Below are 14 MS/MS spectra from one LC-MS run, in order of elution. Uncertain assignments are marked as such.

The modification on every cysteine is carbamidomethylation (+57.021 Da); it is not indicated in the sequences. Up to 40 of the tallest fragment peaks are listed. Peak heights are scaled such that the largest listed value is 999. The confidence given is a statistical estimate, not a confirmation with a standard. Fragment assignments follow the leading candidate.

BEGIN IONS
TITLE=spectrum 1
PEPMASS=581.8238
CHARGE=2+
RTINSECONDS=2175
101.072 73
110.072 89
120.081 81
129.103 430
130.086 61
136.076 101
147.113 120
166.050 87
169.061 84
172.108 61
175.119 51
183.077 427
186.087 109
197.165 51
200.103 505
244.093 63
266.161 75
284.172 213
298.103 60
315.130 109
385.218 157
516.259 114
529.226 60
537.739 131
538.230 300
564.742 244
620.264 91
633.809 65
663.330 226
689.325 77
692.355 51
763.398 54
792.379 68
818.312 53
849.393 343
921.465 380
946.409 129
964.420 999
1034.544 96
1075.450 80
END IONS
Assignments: 175.119 = y1 | 692.355 = y6 | 763.398 = y7 | 921.465 = y9 | 1034.544 = y10
Ranking:
#1 KISAATSLSER (prob. 0.90)
Monoisotopic mass: 1161.6354 Da | Error: -2.0 ppm | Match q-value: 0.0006 | Neutral mass: 1161.633 Da

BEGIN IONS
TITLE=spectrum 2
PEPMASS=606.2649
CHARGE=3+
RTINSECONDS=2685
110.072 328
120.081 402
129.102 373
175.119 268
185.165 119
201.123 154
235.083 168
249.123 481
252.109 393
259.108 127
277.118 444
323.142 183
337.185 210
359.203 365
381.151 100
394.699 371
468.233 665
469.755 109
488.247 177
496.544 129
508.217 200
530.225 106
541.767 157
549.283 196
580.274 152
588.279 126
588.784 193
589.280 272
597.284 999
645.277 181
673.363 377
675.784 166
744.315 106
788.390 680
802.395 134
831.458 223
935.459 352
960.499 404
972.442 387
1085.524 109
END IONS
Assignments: 110.072 = imm. H | 175.119 = y1 | 201.123 = a2 | 323.142 = y5²⁺ | 496.544 = y13³⁺ | 508.217 = y4 | 530.225 = y14³⁺ | 645.277 = y5 | 675.784 = y12²⁺ | 744.315 = y13²⁺
Ranking:
#1 DLTHSDSESSLHMSDR (prob. 0.90)
Monoisotopic mass: 1815.7694 Da | Error: +1.9 ppm | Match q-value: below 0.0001 | Neutral mass: 1815.773 Da

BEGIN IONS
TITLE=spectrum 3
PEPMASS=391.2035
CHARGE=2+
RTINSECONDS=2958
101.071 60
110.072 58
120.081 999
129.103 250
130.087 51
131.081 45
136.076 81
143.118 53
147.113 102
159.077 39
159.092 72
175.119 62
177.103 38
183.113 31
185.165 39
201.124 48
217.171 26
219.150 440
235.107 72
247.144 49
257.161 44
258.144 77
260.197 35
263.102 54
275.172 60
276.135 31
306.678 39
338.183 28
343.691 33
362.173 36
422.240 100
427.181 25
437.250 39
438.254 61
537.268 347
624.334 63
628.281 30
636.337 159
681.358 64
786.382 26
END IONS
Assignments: 129.103 = y1-H2O | 130.087 = y1-NH3 | 131.081 = a2 | 147.113 = y1 | 159.077 = b2 | 260.197 = y2
Ranking:
#1 TGTMMLK (prob. 0.90)
Monoisotopic mass: 780.3874 Da | Error: +6.5 ppm | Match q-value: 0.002 | Neutral mass: 780.392 Da

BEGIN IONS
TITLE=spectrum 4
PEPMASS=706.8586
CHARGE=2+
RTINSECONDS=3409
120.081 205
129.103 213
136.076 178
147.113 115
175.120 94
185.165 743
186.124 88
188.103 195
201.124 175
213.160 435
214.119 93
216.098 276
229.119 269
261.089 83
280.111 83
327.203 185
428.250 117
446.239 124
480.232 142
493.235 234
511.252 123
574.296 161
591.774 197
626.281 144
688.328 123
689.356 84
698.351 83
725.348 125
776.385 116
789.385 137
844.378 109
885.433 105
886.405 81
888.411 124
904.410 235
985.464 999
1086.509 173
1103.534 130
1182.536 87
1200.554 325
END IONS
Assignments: 129.103 = y1-H2O | 136.076 = imm. Y | 147.113 = y1 | 185.165 = a2 | 186.124 = int. VN-CO | 188.103 = int. NT-CO | 213.160 = b2 | 214.119 = int. VN | 216.098 = int. NT | 327.203 = b3 | 428.250 = b4 | 493.235 = y8²⁺ | 511.252 = y4 | 591.774 = y10-H2O²⁺ | 626.281 = y5 | 725.348 = y6 | 885.433 = b8-NH3 | 888.411 = y7 | 985.464 = y8 | 1086.509 = y9 | 1103.534 = b10 | 1182.536 = y10-H2O | 1200.554 = y10
Ranking:
#1 LVNTPYVDNSYK (prob. 0.99)
Monoisotopic mass: 1411.6983 Da | Error: +3.0 ppm | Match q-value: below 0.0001 | Neutral mass: 1411.703 Da

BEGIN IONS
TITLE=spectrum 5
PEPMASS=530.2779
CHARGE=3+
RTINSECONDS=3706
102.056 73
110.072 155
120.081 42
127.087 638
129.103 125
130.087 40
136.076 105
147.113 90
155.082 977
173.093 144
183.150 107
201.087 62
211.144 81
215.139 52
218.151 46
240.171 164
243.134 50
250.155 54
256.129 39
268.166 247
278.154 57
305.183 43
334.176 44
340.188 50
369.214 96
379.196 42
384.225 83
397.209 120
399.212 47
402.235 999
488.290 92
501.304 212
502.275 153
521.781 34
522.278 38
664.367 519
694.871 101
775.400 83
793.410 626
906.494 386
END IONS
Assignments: 102.056 = imm. E | 120.081 = imm. F | 129.103 = y1-H2O | 130.087 = y1-NH3 | 147.113 = y1 | 173.093 = a2 | 201.087 = b2 | 278.154 = y2 | 488.290 = y4 | 694.871 = y12²⁺
Ranking:
#1 AEFRPGQESVPIMK (prob. 0.90)
Monoisotopic mass: 1587.8079 Da | Error: +2.5 ppm | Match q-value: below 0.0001 | Neutral mass: 1587.812 Da
Another precursor seems to contribute: GPLEYVPSAK, charge 2, m/z 530.79; its peaks: 155.082 = b2 | 218.151 = y2 | 268.166 = b3 | 305.183 = y3 | 397.209 = b4 | 402.235 = y4 | 501.304 = y5 | 664.367 = y6 | 793.410 = y7 | 906.494 = y8

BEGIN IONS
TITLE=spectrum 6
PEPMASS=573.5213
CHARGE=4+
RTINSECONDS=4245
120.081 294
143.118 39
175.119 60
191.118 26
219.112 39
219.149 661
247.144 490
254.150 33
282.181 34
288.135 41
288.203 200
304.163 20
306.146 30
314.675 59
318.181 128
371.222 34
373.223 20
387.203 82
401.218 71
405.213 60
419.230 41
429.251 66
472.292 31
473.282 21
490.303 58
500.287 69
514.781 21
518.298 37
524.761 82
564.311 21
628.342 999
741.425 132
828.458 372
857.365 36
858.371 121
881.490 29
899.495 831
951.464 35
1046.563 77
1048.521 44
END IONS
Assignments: 120.081 = imm. F | 143.118 = a2 | 175.119 = y1 | 304.163 = y2
Ranking:
#1 GLDMLVFAHDHVGHGQSEGER (prob. 0.60)
Neutral mass: 2290.056 Da
Another precursor seems to contribute: VFASLPQVER, charge 2, m/z 573.32; its peaks: 247.144 = b2 | 318.181 = b3 | 405.213 = b4 | 518.298 = b5 | 628.342 = y5 | 741.425 = y6 | 828.458 = y7 | 899.495 = y8 | 1046.563 = y9

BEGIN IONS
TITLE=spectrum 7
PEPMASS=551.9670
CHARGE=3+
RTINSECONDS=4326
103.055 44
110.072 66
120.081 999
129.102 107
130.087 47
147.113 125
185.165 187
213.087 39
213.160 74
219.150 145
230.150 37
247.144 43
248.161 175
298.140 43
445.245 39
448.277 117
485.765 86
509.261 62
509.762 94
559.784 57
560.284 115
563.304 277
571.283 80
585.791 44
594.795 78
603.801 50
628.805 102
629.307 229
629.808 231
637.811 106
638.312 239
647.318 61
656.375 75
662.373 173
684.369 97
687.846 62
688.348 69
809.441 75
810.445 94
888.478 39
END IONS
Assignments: 129.102 = y1-H2O | 130.087 = y1-NH3 | 147.113 = y1 | 485.765 = y10²⁺ | 571.283 = b5 | 603.801 = b12-H2O²⁺ | 656.375 = a6 | 684.369 = b6
Ranking:
#1 ERDLGIPDGEAALVAK (prob. 0.60)
Neutral mass: 1652.879 Da
Another precursor seems to contribute: LVSNHSLHETSSVFVDSLTK, charge 4, m/z 550.79; its peaks: 213.160 = b2 | 248.161 = y2 | 448.277 = y4 | 563.304 = y5 | 662.373 = y6 | 809.441 = y7

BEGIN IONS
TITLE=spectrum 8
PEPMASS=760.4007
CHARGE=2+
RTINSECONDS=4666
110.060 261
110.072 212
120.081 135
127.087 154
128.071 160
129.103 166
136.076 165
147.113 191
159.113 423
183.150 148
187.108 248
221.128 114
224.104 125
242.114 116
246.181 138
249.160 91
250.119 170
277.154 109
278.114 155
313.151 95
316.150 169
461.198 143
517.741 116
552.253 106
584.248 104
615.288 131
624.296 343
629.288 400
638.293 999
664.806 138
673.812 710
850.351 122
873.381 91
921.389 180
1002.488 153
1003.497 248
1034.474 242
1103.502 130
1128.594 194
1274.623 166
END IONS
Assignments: 120.081 = imm. F | 129.103 = y1-H2O | 147.113 = y1 | 246.181 = y2 | 629.288 = b11-NH3²⁺ | 1274.623 = b11
Ranking:
#1 AERPTCLLGFEVK (prob. 0.60)
Neutral mass: 1518.787 Da

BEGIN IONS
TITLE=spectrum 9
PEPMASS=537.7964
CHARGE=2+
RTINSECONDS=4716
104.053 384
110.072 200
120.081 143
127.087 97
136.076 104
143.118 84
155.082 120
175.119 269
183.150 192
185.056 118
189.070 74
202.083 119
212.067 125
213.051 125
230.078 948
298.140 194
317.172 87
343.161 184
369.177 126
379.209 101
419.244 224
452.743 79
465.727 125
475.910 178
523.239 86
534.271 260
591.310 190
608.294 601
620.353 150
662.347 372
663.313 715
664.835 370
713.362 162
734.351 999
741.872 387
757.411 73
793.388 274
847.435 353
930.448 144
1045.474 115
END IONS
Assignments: 110.072 = imm. H | 120.081 = imm. F | 143.118 = a2 | 175.119 = y1 | 379.209 = y6²⁺ | 452.743 = y7²⁺ | 620.353 = y5 | 757.411 = y6
Ranking:
#1 GIFHFQLGR (prob. 0.90)
Monoisotopic mass: 1073.5770 Da | Error: +1.1 ppm | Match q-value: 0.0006 | Neutral mass: 1073.578 Da
Another precursor seems to contribute: DNLAEDIMR, charge 2, m/z 538.76; its peaks: 230.078 = b2 | 343.161 = b3 | 419.244 = y3 | 534.271 = y4 | 663.313 = y5 | 734.351 = y6 | 847.435 = y7

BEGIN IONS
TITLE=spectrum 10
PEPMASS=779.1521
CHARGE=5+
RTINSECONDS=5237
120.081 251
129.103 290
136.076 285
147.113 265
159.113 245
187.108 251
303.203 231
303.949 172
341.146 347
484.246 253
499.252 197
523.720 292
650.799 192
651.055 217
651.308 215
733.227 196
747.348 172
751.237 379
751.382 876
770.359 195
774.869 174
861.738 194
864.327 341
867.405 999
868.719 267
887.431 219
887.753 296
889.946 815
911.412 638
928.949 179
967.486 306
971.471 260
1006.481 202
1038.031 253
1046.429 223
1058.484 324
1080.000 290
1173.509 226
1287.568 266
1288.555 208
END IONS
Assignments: 120.081 = imm. F | 129.103 = y1-H2O | 136.076 = imm. Y | 147.113 = y1 | 733.227 = b6-H2O | 751.237 = b6 | 864.327 = b7 | 867.405 = y21³⁺ | 889.946 = y14²⁺ | 971.471 = y15²⁺ | 1046.429 = b9-H2O | 1080.000 = y17²⁺
Ranking:
#1 CEDCSVLLSVEPTDQGCYPLNDHLFCKPCHLK (prob. 0.60)
Neutral mass: 3890.724 Da
Another precursor seems to contribute: VGINDFCPM(ox)GFGVK, charge 2, m/z 778.87; its peaks: 303.203 = y3 | 499.252 = b5 | 751.382 = y7 | 911.412 = y8 | 1058.484 = y9 | 1173.509 = y10

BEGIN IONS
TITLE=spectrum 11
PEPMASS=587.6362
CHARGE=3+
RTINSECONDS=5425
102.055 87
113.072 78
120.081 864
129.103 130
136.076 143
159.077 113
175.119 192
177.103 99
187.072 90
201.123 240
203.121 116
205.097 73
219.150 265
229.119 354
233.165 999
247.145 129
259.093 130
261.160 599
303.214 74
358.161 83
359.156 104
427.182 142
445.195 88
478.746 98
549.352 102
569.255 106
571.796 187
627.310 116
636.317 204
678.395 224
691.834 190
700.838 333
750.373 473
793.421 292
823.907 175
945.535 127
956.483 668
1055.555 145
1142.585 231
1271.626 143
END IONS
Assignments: 102.055 = imm. E | 120.081 = imm. F | 136.076 = imm. Y | 175.119 = y1 | 201.123 = int. VE-CO | 219.150 = int. FV-CO | 229.119 = int. VE | 233.165 = a2 | 247.145 = int. FV | 259.093 = int. EE | 261.160 = b2 | 303.214 = y2 | 358.161 = int. VEE | 445.195 = int. VEES | 478.746 = y7²⁺ | 549.352 = y4 | 571.796 = y9²⁺ | 627.310 = y10-H2O²⁺ | 636.317 = y10²⁺ | 678.395 = y5 | 691.834 = y11-H2O²⁺ | 700.838 = y11²⁺ | 750.373 = y12²⁺ | 793.421 = y6 | 823.907 = y13²⁺ | 956.483 = y7 | 1055.555 = y8 | 1142.585 = y9 | 1271.626 = y10
Ranking:
#1 IFVEESVYDEFVKR with an M+1 precursor (prob. 0.90)
Monoisotopic mass: 1758.8829 Da | Neutral mass: 1759.887 Da (M+1 peak)

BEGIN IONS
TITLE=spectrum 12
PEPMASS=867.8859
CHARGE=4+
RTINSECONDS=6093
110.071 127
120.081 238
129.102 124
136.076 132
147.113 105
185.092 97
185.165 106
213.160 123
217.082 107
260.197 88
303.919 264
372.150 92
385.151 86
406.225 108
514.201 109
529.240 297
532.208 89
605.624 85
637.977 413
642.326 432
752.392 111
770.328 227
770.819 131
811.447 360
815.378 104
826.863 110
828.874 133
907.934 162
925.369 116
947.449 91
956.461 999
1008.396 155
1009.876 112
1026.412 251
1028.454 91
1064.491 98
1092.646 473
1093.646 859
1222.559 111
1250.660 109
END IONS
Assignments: 110.071 = imm. H | 129.102 = y1-H2O | 136.076 = imm. Y | 147.113 = y1 | 260.197 = y2 | 532.208 = int. PSMSE | 605.624 = y15³⁺ | 637.977 = y16³⁺ | 907.934 = y15²⁺ | 925.369 = b7 | 947.449 = y16-H2O²⁺ | 956.461 = y16²⁺ | 1026.412 = b8 | 1064.491 = y18²⁺
Ranking:
#1 GYHMYCLTPSMSEPPEGSWSCHLCLDLLK (prob. 0.90)
Monoisotopic mass: 3467.5117 Da | Error: +0.8 ppm | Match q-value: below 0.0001 | Neutral mass: 3467.514 Da

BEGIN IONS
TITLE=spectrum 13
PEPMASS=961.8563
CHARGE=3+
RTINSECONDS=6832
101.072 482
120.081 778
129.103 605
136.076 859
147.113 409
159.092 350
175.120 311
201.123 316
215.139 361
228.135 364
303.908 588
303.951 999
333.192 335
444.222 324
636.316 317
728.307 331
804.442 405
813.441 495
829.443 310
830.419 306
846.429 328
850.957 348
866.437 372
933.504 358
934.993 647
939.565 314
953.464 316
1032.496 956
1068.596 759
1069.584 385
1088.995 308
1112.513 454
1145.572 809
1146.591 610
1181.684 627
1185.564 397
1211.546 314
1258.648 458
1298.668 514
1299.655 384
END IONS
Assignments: 101.072 = imm. Q | 129.103 = y1-H2O | 147.113 = y1 | 159.092 = imm. W | 333.192 = y2 | 444.222 = y3-H2O | 804.442 = b14-H2O²⁺ | 813.441 = b14²⁺ | 939.565 = b8 | 1032.496 = y8 | 1068.596 = b9 | 1145.572 = y9 | 1181.684 = b10 | 1258.648 = y10 | 1298.668 = y22-H2O²⁺
Ranking:
#1 IRELLNSIELTQNTLINDELVEWK (prob. 0.90)
Monoisotopic mass: 2882.5389 Da | Error: +2.8 ppm | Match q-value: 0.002 | Neutral mass: 2882.547 Da

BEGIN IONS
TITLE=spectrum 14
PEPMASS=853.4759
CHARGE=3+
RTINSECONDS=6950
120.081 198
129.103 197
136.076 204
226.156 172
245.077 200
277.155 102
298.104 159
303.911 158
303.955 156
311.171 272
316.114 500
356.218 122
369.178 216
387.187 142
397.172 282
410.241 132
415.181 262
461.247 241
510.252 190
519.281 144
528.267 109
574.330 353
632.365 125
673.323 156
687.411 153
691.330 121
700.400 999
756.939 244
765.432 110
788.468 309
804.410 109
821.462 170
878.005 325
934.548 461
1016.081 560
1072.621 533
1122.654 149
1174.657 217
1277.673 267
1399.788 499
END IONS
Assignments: 136.076 = imm. Y | 226.156 = int. PK | 245.077 = b2 | 277.155 = int. LY | 298.104 = b3-H2O | 316.114 = b3 | 356.218 = int. LLE | 387.187 = a4 | 397.172 = b4-H2O | 415.181 = b4 | 461.247 = y4 | 510.252 = b5-H2O | 519.281 = int. YLLE | 528.267 = b5 | 574.330 = y5 | 673.323 = b6-H2O | 687.411 = y6 | 691.330 = b6 | 700.400 = y13²⁺ | 756.939 = y14²⁺ | 788.468 = y7 | 804.410 = b7 | 821.462 = y15²⁺ | 878.005 = y16²⁺ | 934.548 = y17²⁺ | 1016.081 = y18²⁺ | 1072.621 = y19²⁺ | 1399.788 = y13
Ranking:
#1 EDAVLYLLEIPKGETVTILAQSR (prob. 0.99)
Monoisotopic mass: 2557.4003 Da | Error: +2.2 ppm | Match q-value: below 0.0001 | Neutral mass: 2557.406 Da

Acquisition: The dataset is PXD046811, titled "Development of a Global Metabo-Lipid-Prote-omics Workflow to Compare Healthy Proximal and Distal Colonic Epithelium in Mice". Material from Mus musculus was analysed. Experimental condition: genotype: wild type; health: healthy. Proteins were cut into peptides with trypsin. Peptides were fragmented with HCD and the spectra were recorded on Q Exactive HF-X.